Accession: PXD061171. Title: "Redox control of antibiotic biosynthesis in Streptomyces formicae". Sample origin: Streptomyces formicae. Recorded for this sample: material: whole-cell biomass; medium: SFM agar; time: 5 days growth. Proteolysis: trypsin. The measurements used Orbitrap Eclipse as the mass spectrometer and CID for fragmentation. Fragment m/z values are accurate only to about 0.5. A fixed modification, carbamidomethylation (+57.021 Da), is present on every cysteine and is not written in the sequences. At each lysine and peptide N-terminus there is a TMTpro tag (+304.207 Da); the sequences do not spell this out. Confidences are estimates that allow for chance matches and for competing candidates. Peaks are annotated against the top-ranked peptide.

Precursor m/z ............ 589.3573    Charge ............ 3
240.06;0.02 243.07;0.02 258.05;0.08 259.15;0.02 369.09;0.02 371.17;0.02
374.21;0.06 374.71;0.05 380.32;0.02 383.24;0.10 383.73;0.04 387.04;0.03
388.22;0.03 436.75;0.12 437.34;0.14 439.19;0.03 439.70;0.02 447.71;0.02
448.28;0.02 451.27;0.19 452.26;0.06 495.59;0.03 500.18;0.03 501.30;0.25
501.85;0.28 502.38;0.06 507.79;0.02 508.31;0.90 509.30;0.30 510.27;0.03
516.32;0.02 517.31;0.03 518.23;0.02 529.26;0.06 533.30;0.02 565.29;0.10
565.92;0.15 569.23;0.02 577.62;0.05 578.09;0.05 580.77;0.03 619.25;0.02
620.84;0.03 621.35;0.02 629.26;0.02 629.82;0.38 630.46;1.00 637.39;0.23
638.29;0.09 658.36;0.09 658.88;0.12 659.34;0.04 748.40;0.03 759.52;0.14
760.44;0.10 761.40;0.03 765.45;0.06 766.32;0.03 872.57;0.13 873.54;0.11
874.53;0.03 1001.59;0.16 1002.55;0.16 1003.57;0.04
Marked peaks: 383.24 y4²⁺, 436.75 b5²⁺, 447.71 y5²⁺, 451.27 y1, 452.26 y1 iso1, 501.30 b6²⁺, 508.31 y2, 509.30 y2 iso1, 517.31 b2, 565.29 b7²⁺, 620.84 b8-H2O²⁺, 629.82 b8²⁺, 630.46 b3, 637.39 y3, 638.29 y3 iso1, 658.36 b9²⁺, 748.40 y4-NH3, 759.52 b4, 765.45 y4, 766.32 y4 iso1, 872.57 b5, 1001.59 b6
First choice: LVLELEQEGK
Match confidence: secure
Modified residues: only the fixed ones | Monoisotopic mass: 1765.0482 Da | Precursor mass error: +1.0 ppm | Explained intensity: 67% | Cleavages seen: 8 of 9